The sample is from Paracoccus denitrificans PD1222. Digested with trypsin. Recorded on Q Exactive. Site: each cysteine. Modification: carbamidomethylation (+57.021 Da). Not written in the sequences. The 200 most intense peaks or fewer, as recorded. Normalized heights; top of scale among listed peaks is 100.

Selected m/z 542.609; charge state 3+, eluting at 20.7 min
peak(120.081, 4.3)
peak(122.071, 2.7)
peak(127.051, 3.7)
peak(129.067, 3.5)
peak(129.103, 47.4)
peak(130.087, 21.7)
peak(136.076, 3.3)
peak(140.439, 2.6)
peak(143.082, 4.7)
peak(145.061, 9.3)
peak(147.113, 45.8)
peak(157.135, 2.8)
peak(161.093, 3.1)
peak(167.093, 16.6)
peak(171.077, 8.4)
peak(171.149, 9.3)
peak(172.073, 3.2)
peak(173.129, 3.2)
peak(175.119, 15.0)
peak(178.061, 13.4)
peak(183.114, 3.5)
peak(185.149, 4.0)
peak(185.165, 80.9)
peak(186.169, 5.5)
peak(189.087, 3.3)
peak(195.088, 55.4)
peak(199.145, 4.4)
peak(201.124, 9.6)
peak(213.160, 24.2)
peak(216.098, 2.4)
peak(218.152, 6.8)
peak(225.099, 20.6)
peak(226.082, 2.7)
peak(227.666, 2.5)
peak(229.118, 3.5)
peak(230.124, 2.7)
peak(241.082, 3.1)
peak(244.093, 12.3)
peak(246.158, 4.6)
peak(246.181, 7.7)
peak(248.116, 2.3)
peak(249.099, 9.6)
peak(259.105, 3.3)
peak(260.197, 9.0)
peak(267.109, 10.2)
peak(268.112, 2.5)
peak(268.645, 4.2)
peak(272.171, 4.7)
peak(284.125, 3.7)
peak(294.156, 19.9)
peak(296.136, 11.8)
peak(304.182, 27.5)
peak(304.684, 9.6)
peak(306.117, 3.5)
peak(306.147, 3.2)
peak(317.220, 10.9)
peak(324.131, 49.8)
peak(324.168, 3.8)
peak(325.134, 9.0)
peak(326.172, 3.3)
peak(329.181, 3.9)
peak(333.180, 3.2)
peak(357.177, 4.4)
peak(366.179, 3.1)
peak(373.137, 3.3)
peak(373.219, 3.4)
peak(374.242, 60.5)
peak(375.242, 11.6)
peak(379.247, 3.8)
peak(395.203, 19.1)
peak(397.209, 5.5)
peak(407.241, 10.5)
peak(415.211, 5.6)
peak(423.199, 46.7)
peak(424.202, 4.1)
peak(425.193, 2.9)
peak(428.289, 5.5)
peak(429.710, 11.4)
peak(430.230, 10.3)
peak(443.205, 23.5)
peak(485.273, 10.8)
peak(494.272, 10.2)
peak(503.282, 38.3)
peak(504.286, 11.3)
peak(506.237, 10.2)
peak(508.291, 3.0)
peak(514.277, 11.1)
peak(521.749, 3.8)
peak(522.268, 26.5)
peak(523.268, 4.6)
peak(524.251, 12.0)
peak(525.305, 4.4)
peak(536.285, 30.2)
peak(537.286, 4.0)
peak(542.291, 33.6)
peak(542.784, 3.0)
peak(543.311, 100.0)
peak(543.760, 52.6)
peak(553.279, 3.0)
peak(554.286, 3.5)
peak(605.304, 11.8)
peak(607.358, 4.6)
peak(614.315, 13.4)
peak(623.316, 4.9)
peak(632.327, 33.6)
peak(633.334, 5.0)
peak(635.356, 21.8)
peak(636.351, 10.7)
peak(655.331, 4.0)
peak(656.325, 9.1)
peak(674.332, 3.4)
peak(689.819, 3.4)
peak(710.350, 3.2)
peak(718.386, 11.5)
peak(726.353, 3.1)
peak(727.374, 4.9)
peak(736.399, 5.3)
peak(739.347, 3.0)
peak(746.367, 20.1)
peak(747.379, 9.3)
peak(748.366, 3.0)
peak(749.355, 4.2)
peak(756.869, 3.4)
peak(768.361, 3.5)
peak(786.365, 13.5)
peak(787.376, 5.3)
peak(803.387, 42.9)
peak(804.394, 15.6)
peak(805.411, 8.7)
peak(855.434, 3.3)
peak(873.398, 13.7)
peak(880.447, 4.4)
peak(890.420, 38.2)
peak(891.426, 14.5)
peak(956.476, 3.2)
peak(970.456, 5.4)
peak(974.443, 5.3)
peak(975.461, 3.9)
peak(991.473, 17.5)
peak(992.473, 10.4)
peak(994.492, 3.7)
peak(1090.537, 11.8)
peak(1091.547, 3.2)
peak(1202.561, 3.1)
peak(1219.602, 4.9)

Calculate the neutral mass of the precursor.
Evaluating 3 × (m/z − 1.00728) gives 1624.805 Da.

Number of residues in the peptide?
It has 16 residues.

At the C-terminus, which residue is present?
K = lysine.

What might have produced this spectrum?
IVGHEVTSGNEEGGLK - very strong

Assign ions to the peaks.
- int. SG-H2O, 127.051
- y1-H2O, 129.103
- y1-NH3, 130.087
- int. SG, 145.061
- y1, 147.113
- int. TS-CO, 161.093
- int. GH-CO, 167.093
- int. TS-H2O, 171.077
- int. GN, 172.073
- int. VT-CO, 173.129
- int. VT-H2O, 183.114
- a2, 185.165
- a2 isotope, 186.169
- int. TS, 189.087
- int. GH, 195.088
- int. VT, 201.124
- b2, 213.160
- int. NE-CO, 216.098
- int. NE-H2O, 226.082
- int. EV, 229.118
- int. NE, 244.093
- int. HE-H2O, 249.099
- int. SGN, 259.105
- y2, 260.197
- int. HE, 267.109
- int. HE isotope, 268.112
- b5++, 268.645
- int. VGH, 294.156
- y3, 317.220
- int. GHE, 324.131
- int. GHE isotope, 325.134
- int. EGGL, 357.177
- int. HEV, 366.179
- int. NEE, 373.137
- y4, 374.242
- y4 isotope, 375.242
- a4, 379.247
- b4, 407.241
- int. VGHE, 423.199
- int. VGHE isotope, 424.202
- y5-H2O, 485.273
- y5, 503.282
- y5 isotope, 504.286
- a5, 508.291
- b5, 536.285
- b5 isotope, 537.286
- a6, 607.358
- y6-H2O, 614.315
- y6, 632.327
- y6 isotope, 633.334
- b6, 635.356
- b7-H2O, 718.386
- b7, 736.399
- y7, 746.367
- y15-NH3++, 748.366
- y15++, 756.869
- y8-NH3, 786.365
- y8, 803.387
- y8 isotope, 804.394
- b8-H2O, 805.411
- y9-NH3, 873.398
- b9, 880.447
- y9, 890.420
- y9 isotope, 891.426
- y10-NH3, 974.443
- y10, 991.473
- y10 isotope, 992.473
- b10, 994.492
- y11, 1090.537
- y11 isotope, 1091.547
- y12-NH3, 1202.561

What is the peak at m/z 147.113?
The peak at m/z 147.113 is assigned to y1, which represents the last residue (K), charge 1+.

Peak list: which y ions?
y1, y2, y3, y4, y5, y6, y7, y8, y9, y10, y11 and y15.

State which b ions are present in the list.
b2, b4, b5, b6, b7, b9 and b10.